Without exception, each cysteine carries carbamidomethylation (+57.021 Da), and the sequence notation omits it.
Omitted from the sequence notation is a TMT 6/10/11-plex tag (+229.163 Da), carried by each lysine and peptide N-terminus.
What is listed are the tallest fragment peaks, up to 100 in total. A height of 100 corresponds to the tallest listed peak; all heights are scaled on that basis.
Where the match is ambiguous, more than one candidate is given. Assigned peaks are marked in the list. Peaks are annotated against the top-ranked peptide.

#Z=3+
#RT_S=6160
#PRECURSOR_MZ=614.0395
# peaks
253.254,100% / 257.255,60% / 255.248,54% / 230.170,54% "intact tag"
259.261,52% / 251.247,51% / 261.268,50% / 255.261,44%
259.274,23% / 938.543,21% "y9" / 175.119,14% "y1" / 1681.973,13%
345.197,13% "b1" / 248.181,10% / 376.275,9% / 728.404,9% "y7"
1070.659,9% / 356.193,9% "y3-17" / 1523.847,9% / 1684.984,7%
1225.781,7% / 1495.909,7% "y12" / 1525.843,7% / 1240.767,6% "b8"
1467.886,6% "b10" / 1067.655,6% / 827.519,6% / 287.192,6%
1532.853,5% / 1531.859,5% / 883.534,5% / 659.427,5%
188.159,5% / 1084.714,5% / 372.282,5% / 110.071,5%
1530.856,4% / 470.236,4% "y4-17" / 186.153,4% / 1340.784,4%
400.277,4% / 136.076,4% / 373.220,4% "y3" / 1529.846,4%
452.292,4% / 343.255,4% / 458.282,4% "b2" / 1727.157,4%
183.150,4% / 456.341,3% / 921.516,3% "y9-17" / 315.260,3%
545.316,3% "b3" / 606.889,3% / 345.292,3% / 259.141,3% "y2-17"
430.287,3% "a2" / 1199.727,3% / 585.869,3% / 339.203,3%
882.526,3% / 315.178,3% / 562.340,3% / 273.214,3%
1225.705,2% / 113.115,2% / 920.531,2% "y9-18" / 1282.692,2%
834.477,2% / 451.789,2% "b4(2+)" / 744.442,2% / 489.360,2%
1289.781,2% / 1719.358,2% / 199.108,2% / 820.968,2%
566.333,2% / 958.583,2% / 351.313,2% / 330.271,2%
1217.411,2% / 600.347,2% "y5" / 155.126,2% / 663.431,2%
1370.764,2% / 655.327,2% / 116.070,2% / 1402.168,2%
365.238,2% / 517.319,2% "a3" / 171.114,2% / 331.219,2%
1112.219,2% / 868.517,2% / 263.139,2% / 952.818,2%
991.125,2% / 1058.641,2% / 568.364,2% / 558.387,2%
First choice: DLSKPIGALNPTR
Confidence in the match: 90%
Formula: C76[13C]8H144N20[15N]2O23 | Calculated mass: 1839.0984 Da | Precursor error: -0.9 ppm | Matched intensity: 20% | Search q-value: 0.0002 | Measured neutral mass: 1839.097 Da | Residues whose order the peaks leave open: P5-I6, G7-A8, L9-N10, P11-T12

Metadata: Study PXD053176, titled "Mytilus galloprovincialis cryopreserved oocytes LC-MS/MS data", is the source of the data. The sample was sourced from Mytilus galloprovincialis. Recorded for this sample: material: oocytes; multiplexed conditions: seawater control, DMSO 1.5 M, ethylene glycol 1.5 M, each cryoprotectant with flash freezing or monitored slow freezing; fraction: 7. Digested with trypsin. Mass spectrometer: LTQ Orbitrap Elite.